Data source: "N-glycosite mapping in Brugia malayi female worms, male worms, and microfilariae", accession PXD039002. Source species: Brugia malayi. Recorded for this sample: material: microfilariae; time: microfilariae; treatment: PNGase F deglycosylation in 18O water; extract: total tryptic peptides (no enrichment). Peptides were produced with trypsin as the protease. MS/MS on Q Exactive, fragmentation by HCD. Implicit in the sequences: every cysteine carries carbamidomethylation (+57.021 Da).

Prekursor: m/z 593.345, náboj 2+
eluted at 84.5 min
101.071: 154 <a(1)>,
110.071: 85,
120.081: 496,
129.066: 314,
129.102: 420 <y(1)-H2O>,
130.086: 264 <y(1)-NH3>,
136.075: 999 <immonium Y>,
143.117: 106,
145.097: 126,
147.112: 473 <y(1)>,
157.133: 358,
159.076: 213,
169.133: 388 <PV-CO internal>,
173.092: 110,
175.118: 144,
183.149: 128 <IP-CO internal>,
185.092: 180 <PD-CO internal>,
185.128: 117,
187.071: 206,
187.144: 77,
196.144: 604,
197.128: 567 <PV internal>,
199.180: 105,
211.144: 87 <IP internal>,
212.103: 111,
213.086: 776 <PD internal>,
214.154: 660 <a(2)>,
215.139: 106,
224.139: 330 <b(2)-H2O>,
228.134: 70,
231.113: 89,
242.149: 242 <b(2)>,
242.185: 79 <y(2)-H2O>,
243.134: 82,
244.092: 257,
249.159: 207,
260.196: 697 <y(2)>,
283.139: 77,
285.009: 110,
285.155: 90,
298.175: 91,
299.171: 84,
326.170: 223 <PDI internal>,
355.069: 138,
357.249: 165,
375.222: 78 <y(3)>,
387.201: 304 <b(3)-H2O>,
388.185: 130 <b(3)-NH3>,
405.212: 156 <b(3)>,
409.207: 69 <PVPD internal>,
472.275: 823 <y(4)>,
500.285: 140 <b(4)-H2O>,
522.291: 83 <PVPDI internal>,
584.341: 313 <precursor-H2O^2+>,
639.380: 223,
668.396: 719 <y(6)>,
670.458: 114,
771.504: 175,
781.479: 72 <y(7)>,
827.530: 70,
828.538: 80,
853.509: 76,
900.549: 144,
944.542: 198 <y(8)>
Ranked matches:
#1 QIYIPVPDIK [99%]
Molecular formula: C57H92N12O15
Monoisotopic mass: 1184.6805 Da
Matched intensity: 63%
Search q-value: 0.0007
Organism: Brugia malayi